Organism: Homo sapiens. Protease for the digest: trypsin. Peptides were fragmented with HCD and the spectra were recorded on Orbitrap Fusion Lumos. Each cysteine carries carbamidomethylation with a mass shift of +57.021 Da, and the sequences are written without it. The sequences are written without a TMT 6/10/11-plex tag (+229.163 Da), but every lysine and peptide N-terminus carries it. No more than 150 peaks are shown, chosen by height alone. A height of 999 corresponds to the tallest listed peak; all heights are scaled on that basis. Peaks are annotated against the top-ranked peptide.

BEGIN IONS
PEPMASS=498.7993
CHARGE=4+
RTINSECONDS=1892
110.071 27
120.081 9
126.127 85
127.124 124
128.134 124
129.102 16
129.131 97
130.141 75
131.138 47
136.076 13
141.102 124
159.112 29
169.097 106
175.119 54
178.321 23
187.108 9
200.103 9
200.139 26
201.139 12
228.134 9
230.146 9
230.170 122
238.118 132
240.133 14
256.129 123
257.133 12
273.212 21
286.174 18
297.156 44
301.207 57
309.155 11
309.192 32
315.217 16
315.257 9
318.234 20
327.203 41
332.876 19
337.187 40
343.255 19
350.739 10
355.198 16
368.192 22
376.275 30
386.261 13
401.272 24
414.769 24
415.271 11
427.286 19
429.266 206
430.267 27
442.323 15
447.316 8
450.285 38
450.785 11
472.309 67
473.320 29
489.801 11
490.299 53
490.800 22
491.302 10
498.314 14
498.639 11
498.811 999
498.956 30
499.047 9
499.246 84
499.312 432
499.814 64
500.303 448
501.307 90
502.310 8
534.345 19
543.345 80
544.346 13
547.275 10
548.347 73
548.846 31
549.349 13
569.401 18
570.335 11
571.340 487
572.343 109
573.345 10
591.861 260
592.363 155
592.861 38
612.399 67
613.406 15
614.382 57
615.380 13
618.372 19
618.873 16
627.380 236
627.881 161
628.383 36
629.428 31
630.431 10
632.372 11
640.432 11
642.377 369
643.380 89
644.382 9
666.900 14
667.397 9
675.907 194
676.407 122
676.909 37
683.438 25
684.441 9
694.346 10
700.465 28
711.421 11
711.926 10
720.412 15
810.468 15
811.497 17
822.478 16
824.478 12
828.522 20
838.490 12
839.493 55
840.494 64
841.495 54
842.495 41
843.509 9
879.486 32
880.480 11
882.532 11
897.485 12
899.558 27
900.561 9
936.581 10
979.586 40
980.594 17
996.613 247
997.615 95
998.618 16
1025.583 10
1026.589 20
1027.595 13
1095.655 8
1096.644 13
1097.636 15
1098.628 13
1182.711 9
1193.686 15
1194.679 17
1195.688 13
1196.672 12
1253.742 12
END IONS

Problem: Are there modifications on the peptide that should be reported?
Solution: No modification to report.

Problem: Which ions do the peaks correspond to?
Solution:
- y1+ +R, 175.119
- y3+ +PK, 629.428
- y3++, 315.217
- y4+ +A, 700.465
- y4++, 350.739
- y5+ +Q, 828.522
- y5++, 414.769
- y6+ +A, 899.558
- y6++, 450.285
- y7+ +P, 996.613
- y7+++, 332.876
- y8++ +V, 548.347
- y9+ +S, 1182.711
- y9++, 591.861
- y10+ +A, 1253.742
- y10++, 627.380
- y11++ +P, 675.907
- y12++ +A, 711.421
- b1+ +A, 301.207
- b2+ +Q, 429.266
- b4+ +AA, 571.340
- b5+ +A, 642.377
- b7+ +PA, 810.468
- y3-NH3+, 612.399
- y4-NH3+, 683.438
- y5-NH3+, 811.497
- y6-NH3+, 882.532
- y7-NH3+, 979.586
- y7-NH3++, 490.299
- y10-H2O++, 618.372
- y11-H2O++, 666.900
- b8-H2O+, 879.486
- a1+, 273.212
- a2+, 401.272
- a3+, 472.309
- a4+, 543.345
- a5+, 614.382
- internal AP-CO, 141.102
- internal SV-CO, 159.112
- internal AP, 169.097
- internal SV, 187.108
- internal QA, 200.103
- internal PAS-H2O, 238.118
- internal AAP, 240.133
- internal PAS, 256.129
- internal PAQ, 297.156
- internal PASV, 355.198
- internal PAQA, 368.192
- tag ion, 230.170
- tag reporter, 126.127
- tag reporter, 127.124
- tag reporter, 128.134
- tag reporter, 129.131
- tag reporter, 130.141
- tag reporter, 131.138
- internal PAS 13C, 257.133
- y5++ 13C, 415.271
- b2+ 13C, 430.267
- y6++ 13C, 450.785
- y7-NH3++ 13C, 490.800
- y7-NH3++ 13C2, 491.302
- a4+ 13C, 544.346
- y8++ 13C, 548.846
- y8++ 13C2, 549.349
- b4+ 13C, 572.343
- b4+ 13C2, 573.345
- y9++ 13C, 592.363
- y9++ 13C2, 592.861
- y3-NH3+ 13C, 613.406
- a5+ 13C, 615.380
- y10-H2O++ 13C, 618.873
- y10++ 13C, 627.881
- y10++ 13C2, 628.383
- y3+ 13C, 630.431
- b5+ 13C, 643.380
- b5+ 13C2, 644.382
- y11-H2O++ 13C, 667.397
- y11++ 13C, 676.407
- y11++ 13C2, 676.909
- y4-NH3+ 13C, 684.441
- y12++ 13C, 711.926
- y6+ 13C, 900.561
- y7-NH3+ 13C, 980.594
- y7+ 13C, 997.615
- y7+ 13C2, 998.618

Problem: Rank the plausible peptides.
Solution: AQAAAPASVPAQAPKR
Conf.: 99%

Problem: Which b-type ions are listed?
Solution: b1, b2, b4, b5 and b7.

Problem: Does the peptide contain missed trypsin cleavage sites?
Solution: The missed-cleavage count is 1, with no cut after K15.

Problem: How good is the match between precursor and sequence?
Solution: Taking 498.7993 as the calculated m/z, the error equals 0.0 ppm.

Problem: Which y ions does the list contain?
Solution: y1, y3, y4, y5, y6, y7, y8, y9, y10, y11 and y12.